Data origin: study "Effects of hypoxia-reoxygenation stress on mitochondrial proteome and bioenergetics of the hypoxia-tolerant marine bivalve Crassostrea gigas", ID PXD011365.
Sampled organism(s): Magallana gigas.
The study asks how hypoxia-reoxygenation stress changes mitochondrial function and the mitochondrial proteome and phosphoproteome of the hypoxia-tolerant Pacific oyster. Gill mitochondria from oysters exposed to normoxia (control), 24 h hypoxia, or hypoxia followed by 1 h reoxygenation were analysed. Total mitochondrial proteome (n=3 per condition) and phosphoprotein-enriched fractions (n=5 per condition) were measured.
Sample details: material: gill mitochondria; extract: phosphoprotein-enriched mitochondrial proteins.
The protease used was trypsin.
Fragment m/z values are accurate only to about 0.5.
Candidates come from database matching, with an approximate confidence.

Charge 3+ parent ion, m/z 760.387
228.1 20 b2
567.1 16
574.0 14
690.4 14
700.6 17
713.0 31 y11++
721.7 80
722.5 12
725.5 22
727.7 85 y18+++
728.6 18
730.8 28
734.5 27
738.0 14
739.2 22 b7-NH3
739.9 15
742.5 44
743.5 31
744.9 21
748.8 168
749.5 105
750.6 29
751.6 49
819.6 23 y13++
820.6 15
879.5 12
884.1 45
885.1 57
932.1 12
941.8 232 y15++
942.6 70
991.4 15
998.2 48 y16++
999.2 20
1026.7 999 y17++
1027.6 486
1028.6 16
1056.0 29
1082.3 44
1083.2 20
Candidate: VQGIDENVTYLC[Carbamidomethyl]PYNRPIK (90%)
Mods: carbamidomethylation on C12
Chemical formula: C101H159N27O31S
Theoretical neutral mass: 2278.1416 Da
Matched intensity: 48%
Bond coverage: 6 of 18
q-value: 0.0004
Precursor neutral mass: 2278.139 Da
Order not shown by the fragments: D5-E6, N7-V8, T9-K19